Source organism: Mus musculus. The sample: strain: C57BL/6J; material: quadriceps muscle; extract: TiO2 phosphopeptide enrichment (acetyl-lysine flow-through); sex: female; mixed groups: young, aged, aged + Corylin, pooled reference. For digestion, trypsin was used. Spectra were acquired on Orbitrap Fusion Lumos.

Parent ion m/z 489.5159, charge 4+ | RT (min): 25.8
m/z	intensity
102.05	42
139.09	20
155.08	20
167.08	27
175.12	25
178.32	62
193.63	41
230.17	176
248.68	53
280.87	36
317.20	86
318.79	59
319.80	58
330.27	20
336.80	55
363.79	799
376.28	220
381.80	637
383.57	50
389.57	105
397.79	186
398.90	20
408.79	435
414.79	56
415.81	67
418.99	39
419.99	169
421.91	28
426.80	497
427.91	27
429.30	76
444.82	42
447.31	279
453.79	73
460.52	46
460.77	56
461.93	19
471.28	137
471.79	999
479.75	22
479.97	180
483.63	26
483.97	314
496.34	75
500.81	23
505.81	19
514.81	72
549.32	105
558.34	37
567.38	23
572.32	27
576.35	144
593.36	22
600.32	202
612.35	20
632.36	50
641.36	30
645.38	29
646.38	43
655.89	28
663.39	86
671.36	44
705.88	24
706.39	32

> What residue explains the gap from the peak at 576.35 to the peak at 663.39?
Delta = 87.04; match: serine (S) (residue mass 87.03).

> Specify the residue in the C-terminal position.
K, that is, lysine.

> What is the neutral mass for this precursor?
1954.034 Da, where the mass equals 4 times (m/z − 1.00728).

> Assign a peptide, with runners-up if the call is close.
[TMT6plex]-SPGEAK[TMT6plex]S[Phospho]PSEAK[TMT6plex]
Match probability: 98%

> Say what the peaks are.
447.31: y(2)+, 376.28: y(1)+, 600.32: b(4)+, 230.17: intact tag, 576.35: y(3)+, 471.28: b(3)+, 549.32: b(7)-H3PO4++, 663.39: y(4)+, 317.20: b(1)+, 429.30: y(2)-H2O+, 514.81: b(6)++, 671.36: b(5)+, 102.05: immonium E, 558.34: y(3)-H2O+, 706.39: b(10)-H3PO4++ M+1, 641.36: b(9)-H3PO4++, 645.38: y(4)-H2O+, 572.32: a(4)+, 705.88: b(10)-H3PO4++, 505.81: b(6)-H2O++

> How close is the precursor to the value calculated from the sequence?
Theory gives m/z 489.5168; the error is then -1.8 ppm.

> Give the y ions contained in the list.
y1, y2, y3 and y4.

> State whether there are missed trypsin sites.
It contains 1, located after K6.

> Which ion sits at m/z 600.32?
Assignment for m/z 600.32: b(4)+, i.e. the first 4 residues (SPGE), charge 1+.